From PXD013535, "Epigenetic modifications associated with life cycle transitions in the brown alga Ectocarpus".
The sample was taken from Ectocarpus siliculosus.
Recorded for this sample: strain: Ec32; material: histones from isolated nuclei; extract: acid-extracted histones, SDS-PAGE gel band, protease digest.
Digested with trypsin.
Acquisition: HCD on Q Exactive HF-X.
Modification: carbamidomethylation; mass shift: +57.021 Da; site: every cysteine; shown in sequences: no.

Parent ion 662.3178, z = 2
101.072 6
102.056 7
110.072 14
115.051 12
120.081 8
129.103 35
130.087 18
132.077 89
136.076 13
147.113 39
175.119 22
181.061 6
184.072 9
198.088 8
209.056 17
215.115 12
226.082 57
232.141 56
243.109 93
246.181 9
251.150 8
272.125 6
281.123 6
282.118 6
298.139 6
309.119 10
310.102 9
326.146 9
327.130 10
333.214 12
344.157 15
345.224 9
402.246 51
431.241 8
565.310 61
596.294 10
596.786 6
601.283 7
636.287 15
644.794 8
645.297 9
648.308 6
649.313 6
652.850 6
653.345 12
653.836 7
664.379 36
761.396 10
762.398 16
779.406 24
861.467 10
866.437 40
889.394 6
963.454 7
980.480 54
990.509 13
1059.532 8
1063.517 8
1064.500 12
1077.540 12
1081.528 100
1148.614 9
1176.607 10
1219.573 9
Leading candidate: NQTNSDVYGIGR (near certain, 99%)
Mods: none
Theoretical neutral mass: 1322.6215 Da
Mass error: -0.3 ppm
Share of listed intensity explained: 59%
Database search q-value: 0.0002
From protein: Small ribosomal subunit protein uS9c (rps9, D1J729)
Location: 5-16
Observed mass: 1322.621 Da
Annotation:
y10	1081.528
b2	243.109
y5	565.310
b2-17	226.082
y2	232.141
y9	980.480
y4	402.246
y8	866.437
y6	664.379
y7	779.406
y1	175.119
b3	344.157
immonium Y	136.076
y10-17	1064.500
a2	215.115
y7-18	761.396
y11-18^2	596.294
b3-17	327.130
y3	345.224
b3-18	326.146
y10-18	1063.517
y9-17	963.454
immonium Q	101.072
y11-17^2	596.786